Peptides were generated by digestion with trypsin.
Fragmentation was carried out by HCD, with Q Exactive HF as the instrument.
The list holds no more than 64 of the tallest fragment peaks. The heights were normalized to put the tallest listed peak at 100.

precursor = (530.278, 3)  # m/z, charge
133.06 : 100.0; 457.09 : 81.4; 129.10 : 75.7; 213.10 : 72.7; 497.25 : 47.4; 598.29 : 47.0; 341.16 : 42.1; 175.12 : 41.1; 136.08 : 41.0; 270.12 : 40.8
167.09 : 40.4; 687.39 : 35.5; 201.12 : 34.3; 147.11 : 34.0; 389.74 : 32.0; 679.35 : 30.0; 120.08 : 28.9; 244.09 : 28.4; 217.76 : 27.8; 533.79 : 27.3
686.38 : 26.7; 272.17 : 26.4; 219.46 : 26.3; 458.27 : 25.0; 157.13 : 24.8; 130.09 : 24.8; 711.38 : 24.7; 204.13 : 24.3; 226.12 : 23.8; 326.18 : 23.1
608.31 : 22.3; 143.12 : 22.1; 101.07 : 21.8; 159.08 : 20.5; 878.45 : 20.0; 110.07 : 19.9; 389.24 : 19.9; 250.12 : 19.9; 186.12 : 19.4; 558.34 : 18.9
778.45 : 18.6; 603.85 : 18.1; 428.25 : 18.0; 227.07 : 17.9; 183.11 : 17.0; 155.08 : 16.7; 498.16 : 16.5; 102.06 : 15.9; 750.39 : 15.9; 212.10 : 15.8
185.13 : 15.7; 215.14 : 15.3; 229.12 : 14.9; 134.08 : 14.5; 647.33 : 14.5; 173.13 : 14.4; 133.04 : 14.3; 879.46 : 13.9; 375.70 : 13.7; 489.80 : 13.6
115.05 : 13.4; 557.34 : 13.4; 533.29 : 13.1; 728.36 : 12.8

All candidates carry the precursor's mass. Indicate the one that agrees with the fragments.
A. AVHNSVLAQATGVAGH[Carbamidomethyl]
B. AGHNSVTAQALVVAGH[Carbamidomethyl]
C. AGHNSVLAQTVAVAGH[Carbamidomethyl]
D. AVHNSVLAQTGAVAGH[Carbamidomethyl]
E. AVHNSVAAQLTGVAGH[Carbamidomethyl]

Answer E: AVHNSVAAQLTGVAGH[Carbamidomethyl]. The b and y ion matches total 6 for A, 3 for B, 8 for C, 4 for D and 11 for E.

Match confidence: 90%
Assigned peaks:
101.07 → imm Q
110.07 → imm H
143.12 → a2
213.10 → y1
270.12 → y2
341.16 → y3
375.70 → b8^2
497.25 → y5
598.29 → y6
608.31 → b6
679.35 → b7
711.38 → y7
750.39 → b8
878.45 → b9